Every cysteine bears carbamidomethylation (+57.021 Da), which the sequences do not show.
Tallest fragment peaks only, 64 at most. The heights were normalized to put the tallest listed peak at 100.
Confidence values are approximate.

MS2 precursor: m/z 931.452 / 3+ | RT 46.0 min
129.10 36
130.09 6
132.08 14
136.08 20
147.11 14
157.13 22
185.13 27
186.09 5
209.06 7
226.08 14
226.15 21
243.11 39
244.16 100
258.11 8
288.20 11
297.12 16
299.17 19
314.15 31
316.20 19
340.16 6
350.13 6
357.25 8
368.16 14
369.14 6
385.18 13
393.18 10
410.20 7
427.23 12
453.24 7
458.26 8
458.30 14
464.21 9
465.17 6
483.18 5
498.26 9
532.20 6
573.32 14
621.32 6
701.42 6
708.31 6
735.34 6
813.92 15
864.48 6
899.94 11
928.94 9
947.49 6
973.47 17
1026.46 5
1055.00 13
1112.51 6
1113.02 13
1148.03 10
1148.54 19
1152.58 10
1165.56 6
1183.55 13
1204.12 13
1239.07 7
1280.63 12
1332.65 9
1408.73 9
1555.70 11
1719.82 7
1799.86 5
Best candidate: LANQAADYFGDAFKQCQYKDTLPK
Conf.: very high, 99%
PTMs: only the fixed ones
Molecular formula: C125H186N32O39S
Theoretical neutral mass: 2791.3276 Da
Matched intensity: 72%
Bonds covered: 19 of 23
Observed mass: 2791.334 Da
Stretches of unproven order: L1-A2, G10-D11, A12-F13, C16-Q17
Annotated peaks: 129.10: y1-H2O, 130.09: y1-NH3, 136.08: immonium Y, 147.11: y1, 157.13: a2, 185.13: b2, 186.09: internal-AN, 226.15: y2-H2O, 243.11: internal-NQ, 244.16: y2, 258.11: internal-AAD, 299.17: b3, 314.15: internal-ANQ, 350.13: internal-ADY, 357.25: y3, 385.18: internal-ANQA, 410.20: b4-NH3, 427.23: b4, 458.26: internal-KDTL, 458.30: y4, 483.18: internal-DYFG, 498.26: b5, 573.32: y5, 701.42: y6, 813.92: y13^2+, 864.48: y7, 899.94: y15^2+, 973.47: y16^2+, 1055.00: y17^2+, 1112.51: y18^2+, 1113.02: y18^2+ M+1, 1148.03: y19^2+, 1148.54: y19^2+ M+1, 1152.58: y9, 1183.55: y20^2+, 1239.07: y21-NH3^2+, 1280.63: y10, 1408.73: y11

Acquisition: Biological source: Homo sapiens. Experimental condition: clinical group: histologically normal; time: fetal; material: testis; extract: basic reversed-phase peptide fractionation; method: basic reversed-phase fractionation, LTQ Orbitrap Elite; fraction: 25. Enzyme used for proteolysis: trypsin. Fragment ions were generated by HCD.